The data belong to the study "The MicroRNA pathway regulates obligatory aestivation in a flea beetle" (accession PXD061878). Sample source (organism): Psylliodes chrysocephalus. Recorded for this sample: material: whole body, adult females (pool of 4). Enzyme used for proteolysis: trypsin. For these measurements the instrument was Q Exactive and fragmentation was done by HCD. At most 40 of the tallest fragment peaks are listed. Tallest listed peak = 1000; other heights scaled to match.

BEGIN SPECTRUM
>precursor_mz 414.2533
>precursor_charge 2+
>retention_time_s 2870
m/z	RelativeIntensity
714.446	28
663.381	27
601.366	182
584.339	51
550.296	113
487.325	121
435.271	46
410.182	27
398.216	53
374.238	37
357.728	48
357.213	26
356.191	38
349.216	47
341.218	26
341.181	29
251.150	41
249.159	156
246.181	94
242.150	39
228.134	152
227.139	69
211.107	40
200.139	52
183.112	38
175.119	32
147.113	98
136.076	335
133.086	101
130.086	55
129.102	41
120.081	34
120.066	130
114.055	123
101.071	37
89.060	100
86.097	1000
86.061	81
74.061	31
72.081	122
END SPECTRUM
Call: (+42.01)-ALNLQVK (confidence 99%)
Formula: C37H66N10O11; Calculated mass: 826.4913 Da; Mass error: +1.0 ppm; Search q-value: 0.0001; Protein match: Eukaryotic translation initiation factor 3 subunit F (PSYICH_LOCUS5008, A0A9P0GBX3); Protein positions: 2-8; Taxon: Psylliodes chrysocephalus; Order not shown by the fragments: none
Fragment annotation: 72.081: Imm-V, 86.061: a1+, 86.097: Imm-L/I, 101.071: Imm-Q, 114.055: b1+, 129.102: y1-H2O+, 130.086: y1-NH3+, 147.113: y1+, 200.139: internal-LN-CO, 227.139: b2+, 228.134: internal-LN, 242.150: internal-LQ, 246.181: y2+, 341.181: b3+, 341.218: internal-LNL, 349.216: y6-NH3++, 356.191: internal-NLQ, 357.213: y3-NH3+, 357.728: y6++, 374.238: y3+, 487.325: y4+, 584.339: y5-NH3+, 601.366: y5+, 663.381: b6-H2O+, 714.446: y6+